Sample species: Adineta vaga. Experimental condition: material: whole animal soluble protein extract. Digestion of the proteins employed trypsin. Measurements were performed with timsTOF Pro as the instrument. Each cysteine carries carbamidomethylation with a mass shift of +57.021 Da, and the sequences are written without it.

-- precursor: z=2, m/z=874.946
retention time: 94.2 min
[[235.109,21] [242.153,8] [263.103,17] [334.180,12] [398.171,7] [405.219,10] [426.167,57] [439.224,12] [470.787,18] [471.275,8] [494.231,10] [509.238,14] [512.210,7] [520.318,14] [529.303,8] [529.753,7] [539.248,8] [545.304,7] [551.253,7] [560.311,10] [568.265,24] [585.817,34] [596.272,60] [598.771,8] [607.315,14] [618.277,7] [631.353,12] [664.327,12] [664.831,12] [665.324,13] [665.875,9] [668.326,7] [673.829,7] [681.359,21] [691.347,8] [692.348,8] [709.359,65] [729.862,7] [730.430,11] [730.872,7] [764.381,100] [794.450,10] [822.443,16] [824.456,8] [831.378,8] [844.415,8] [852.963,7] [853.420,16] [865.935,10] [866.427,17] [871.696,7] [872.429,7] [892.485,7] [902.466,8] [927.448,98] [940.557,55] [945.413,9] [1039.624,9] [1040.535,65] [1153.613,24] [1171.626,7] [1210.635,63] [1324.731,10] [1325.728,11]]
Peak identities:
a2	235.109
b2	263.103
int(YLG)	334.180
a3	398.171
b3	426.167
y3	439.224
b4	539.248
y4	568.265
b5	596.272
int(PVEEY)	618.277
a6	681.359
b6-18	691.347
b6	709.359
y6	764.381
a7	794.450
b7	822.443
p-18(2+)	865.935
p-17(2+)	866.427
y7	927.448
y8	1040.535
y9	1153.613
y10	1210.635
Sequence: DFYLGLLYPVEEYK
Reliability: 0.99
Theoretical neutral mass: 1747.8709 Da | Explained intensity: 61% | Bonds covered: 9 of 13 | Order not shown by the fragments: D1-F2, P9-V10, E12-K14
Likely also present: TSIQEQEELSSLLQVPIVAGTINR (3+), giving y6 631.353, y9 940.557, b8 945.413, y10 1039.624